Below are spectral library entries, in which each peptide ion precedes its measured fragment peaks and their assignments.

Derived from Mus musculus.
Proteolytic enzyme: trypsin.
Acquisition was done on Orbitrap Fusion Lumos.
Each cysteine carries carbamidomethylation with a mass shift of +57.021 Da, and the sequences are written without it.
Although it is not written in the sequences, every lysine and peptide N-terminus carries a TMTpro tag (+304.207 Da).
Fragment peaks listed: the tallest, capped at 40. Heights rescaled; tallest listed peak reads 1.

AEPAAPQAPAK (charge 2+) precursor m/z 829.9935
175.121 [0.076]
220.132 [0.058]
222.608 [0.066]
226.120 [0.174] <int PQ>
230.173 [0.312]
242.428 [0.063]
248.197 [0.062]
297.159 [0.136] <int APQ>
305.217 [0.184] <tag ion>
348.258 [0.177] <a1>
376.253 [0.396] <b1>
451.324 [0.329] <y1>
476.392 [0.068]
477.302 [0.141] <a2>
500.946 [0.069]
505.297 [0.739] <b2>
522.361 [0.082] <y2>
536.284 [0.080] <int PAAPQA>
602.354 [0.103] <b3>
619.412 [1.000] <y3>
645.394 [0.147] <a4>
673.384 [0.494] <b4>
690.444 [0.400] <y4>
716.432 [0.181] <a5>
744.425 [0.609] <b5>
761.428 [0.076]
915.563 [0.429] <y6>
969.535 [0.148] <b7>
986.608 [0.110] <y7>
1040.586 [0.098] <b8>
1154.685 [0.109] <y9>
1504.903 [0.073]
1574.473 [0.065]
Confidence: firm

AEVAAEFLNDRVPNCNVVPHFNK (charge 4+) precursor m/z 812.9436
110.072 [1.000] <Imm-H>
120.081 [0.545] <Imm-F>
207.127 [0.174] <int PH-28>
230.172 [0.469]
235.121 [0.597] <int PH>
305.215 [0.329] <tag ion>
388.292 [0.192]
420.245 [0.405] <y8^3>
425.247 [0.189] <y4^2>
451.318 [0.746] <y1>
473.779 [0.178] <y5^2>
493.782 [0.234]
505.303 [0.227] <b2>
554.348 [0.226]
565.371 [0.450] <y2>
604.368 [0.312] <b3>
619.411 [0.975]
675.406 [0.234] <b4>
712.433 [0.707] <y3>
732.518 [0.186]
746.448 [0.176] <b5>
760.916 [0.219] <b11^2>
789.509 [0.259]
791.428 [0.196]
796.452 [0.232]
810.436 [0.375] <b12^2>
816.439 [0.188]
849.496 [0.199] <y4>
854.463 [0.422]
875.474 [0.280] <b6>
916.503 [0.186]
946.549 [0.469] <y5>
996.496 [0.175]
1053.036 [0.301] <b16^2>
1053.546 [0.663] <b16^2 13C>
1078.642 [0.442]
1103.070 [0.413]
1142.655 [0.216]
1152.595 [0.194]
1470.764 [0.279]
Confidence: good

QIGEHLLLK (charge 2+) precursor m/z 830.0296
110.072 [0.252] <Imm-H>
116.487 [0.159]
139.456 [0.143]
230.171 [0.403]
305.217 [0.253] <tag ion>
405.280 [0.265] <a1>
433.276 [0.765] <b1>
437.220 [0.172] <int IGEH>
451.323 [0.629] <y1>
546.360 [0.202] <b2>
548.345 [0.162] <y7-18^2>
550.303 [0.209]
564.408 [0.438] <y2>
677.492 [0.459] <y3>
732.432 [0.670] <b4>
841.490 [0.215] <a5>
869.483 [1.000] <b5>
982.576 [0.741] <b6>
1053.617 [0.178]
1095.651 [0.428] <b7>
1113.697 [0.271] <y7>
1452.489 [0.188]
1486.929 [0.224]
1502.910 [0.328]
1503.917 [0.608]
Confidence: firm